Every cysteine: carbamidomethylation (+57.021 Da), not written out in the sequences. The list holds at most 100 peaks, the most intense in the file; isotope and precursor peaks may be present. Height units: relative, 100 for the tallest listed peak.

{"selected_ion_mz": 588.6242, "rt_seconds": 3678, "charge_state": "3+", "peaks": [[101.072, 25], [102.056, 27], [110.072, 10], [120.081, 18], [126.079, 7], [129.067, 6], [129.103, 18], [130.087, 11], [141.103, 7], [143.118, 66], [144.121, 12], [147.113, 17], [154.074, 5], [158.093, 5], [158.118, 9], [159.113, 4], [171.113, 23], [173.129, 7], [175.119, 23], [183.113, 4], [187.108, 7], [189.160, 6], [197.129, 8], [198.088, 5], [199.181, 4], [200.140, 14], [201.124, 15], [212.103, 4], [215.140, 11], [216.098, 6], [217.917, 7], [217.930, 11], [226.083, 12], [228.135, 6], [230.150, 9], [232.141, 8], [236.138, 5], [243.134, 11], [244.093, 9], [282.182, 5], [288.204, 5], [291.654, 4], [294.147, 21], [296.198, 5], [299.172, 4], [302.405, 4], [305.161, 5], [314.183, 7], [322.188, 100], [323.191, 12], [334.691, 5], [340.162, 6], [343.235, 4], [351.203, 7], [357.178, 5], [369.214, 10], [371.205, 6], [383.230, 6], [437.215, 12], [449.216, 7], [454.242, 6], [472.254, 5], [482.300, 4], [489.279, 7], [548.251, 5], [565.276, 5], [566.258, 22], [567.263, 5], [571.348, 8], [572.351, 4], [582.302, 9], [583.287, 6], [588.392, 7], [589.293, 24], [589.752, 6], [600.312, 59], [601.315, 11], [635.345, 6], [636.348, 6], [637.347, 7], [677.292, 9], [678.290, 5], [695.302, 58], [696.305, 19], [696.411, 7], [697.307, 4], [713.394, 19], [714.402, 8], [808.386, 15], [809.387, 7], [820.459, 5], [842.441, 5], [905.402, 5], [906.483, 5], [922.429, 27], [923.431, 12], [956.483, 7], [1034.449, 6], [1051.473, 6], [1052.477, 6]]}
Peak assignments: 175.119 -> y1 +R, 322.188 -> y2 +F, 437.215 -> y3 +D, 566.258 -> y4 +E, 695.302 -> y5 +E, 808.386 -> y6 +I, 922.429 -> y7 +N, 1051.473 -> y8 +E, 314.183 -> b2 +K[+114.0429]A, 371.205 -> b3 +G, 472.254 -> b4 +T, 600.312 -> b5 +Q, 713.394 -> b6 +I, 842.441 -> b7 +E, 956.483 -> b8 +N, 158.093 -> y1-NH3, 305.161 -> y2-NH3, 548.251 -> y4-H2O, 677.292 -> y5-H2O, 905.402 -> y7-NH3, 1034.449 -> y8-NH3, 454.242 -> b4-H2O, 582.302 -> b5-H2O, 583.287 -> b5-NH3, 291.654 -> b5-H2O^2, 129.067 -> internal-AG, 200.140 -> internal-NI-CO, 215.140 -> internal-IE-CO, 216.098 -> internal-EN-CO, 226.083 -> internal-EN-H2O, 228.135 -> internal-NI, 243.134 -> internal-IE, 244.093 -> internal-EN, 357.178 -> internal-IEN, 101.072 -> imm(Q), 102.056 -> imm(E), 120.081 -> imm(F), 323.191 -> y2 13C, 567.263 -> y4 13C, 601.315 -> b5 13C, 678.290 -> y5-H2O 13C, 696.305 -> y5 13C, 697.307 -> y5 13C2, 714.402 -> b6 13C, 809.387 -> y6 13C, 923.431 -> y7 13C, 1052.477 -> y8 13C
Candidate: K[+114.0429]AGTQIENIEEDFR
Reliability: 0.99
Also possible: none close
Modified residues: a diglycine remnant of ubiquitin on K1
Elemental formula: C74H118N22O28
Share of listed intensity explained: 58%
Cleavages seen: 12 of 13
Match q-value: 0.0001
Measured neutral mass: 1762.851 Da
Order not fixed by the main ion series: K1-A2

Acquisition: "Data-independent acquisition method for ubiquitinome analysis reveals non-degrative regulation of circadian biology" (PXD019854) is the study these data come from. Source organism: Homo sapiens. Sample conditions: strain: U2OS; material: cells; treatment: MG132 (proteasome inhibitor); dose: 10 µM; time: 4 h; medium: DMEM with 10% fetal bovine serum; extract: diGly (K-ε-GG) antibody enrichment; fraction: pool P1. The proteins had been digested by trypsin. The spectra come from Q Exactive, and fragmentation was by HCD.